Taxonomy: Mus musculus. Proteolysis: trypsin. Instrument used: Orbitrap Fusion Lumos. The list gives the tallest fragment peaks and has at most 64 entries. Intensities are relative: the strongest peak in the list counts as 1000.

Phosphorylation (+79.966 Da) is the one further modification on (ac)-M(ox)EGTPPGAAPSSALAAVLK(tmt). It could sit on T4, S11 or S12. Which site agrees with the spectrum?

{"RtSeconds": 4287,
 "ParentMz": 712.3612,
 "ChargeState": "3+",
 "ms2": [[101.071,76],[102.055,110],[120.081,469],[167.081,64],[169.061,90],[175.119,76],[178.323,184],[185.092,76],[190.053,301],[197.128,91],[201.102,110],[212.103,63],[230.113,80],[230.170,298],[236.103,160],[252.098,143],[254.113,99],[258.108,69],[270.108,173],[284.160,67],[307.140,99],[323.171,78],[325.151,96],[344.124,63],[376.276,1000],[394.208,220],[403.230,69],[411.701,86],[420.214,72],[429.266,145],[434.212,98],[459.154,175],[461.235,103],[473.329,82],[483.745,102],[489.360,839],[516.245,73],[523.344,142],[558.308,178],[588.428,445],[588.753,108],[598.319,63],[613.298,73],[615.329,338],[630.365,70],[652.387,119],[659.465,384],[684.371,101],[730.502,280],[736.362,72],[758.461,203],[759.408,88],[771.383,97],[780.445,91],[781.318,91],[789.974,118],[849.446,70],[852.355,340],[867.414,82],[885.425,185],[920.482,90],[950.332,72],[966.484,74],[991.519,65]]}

Judged by y15(2+) at 789.974 and b9 at 950.332, the fit is to T4 and not to S11. Judged by y15(2+) at 789.974 and b9 at 950.332, the fit is to T4 and not to S12. The residue carrying it is T4: (ac)-M(ox)EGT(ph)PPGAAPSSALAAVLK(tmt).

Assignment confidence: very strong, 98%
Fragment annotation: 376.276 (y1) | 489.360 (y2) | 588.428 (y3) | 659.465 (y4) | 852.355 (b9-H3PO4) | 190.053 (b1) | 230.170 (cleaved tag) | 730.502 (y5) | 394.208 (PPGAA internal) | 459.154 (b4-H3PO4) | 789.974 (y15(2+)) | 102.055 (immonium E) | 781.318 (b8-H3PO4) | 323.171 (PPGA internal) | 950.332 (b9)